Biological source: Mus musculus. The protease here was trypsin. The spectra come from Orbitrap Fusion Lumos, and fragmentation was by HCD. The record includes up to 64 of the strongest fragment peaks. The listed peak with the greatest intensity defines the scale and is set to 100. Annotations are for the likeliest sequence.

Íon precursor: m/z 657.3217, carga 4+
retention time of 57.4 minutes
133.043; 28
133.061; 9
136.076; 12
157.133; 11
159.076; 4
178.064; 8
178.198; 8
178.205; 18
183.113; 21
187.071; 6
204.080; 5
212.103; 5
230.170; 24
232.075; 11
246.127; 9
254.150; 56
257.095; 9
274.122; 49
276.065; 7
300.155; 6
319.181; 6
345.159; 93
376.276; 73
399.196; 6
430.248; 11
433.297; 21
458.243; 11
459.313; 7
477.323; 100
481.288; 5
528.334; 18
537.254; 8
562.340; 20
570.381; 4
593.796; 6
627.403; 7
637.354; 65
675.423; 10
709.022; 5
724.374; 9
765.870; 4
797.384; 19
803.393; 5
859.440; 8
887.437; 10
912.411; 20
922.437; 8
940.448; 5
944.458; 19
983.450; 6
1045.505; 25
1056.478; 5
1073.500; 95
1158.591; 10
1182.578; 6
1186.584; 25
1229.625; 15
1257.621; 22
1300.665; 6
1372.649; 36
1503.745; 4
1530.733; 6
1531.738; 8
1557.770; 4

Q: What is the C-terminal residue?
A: Residue: lysine (K).

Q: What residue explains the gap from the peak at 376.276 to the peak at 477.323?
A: A difference of 101.047 is observed; it matches threonine (T), residue mass 101.048.

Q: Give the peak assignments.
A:
y1: 376.28
y2: 477.32
y3: 637.35
y3++: 319.18
y4: 797.38
y4++: 399.20
y5: 912.41
y6: 983.45
b2: 274.12
b3: 345.16
b4: 458.24
b13: 1530.73
b13++: 765.87
y2-H2O: 459.31
a2: 246.13
a4: 430.25
int GE-CO: 159.08
int GE: 187.07
int C[Carbamidomethyl]A-CO: 204.08
int PN: 212.10
int C[Carbamidomethyl]A: 232.08
int DC[Carbamidomethyl]: 276.07
int GEL: 300.16
int PNLR: 481.29
int PNLREN: 724.37
immonium C(cam): 133.04
immonium Y: 136.08
intact tag: 230.17
b13 13C: 1531.74

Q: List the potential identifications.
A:
1. LC[Carbamidomethyl]AIPNLRENYGELADC[Carbamidomethyl]C[Carbamidomethyl]TK[TMT6plex] | 0.99

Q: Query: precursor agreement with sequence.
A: That is an error of +0.9 ppm, since the calculated m/z is 657.3211.

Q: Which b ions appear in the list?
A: b2, b3, b4 and b13.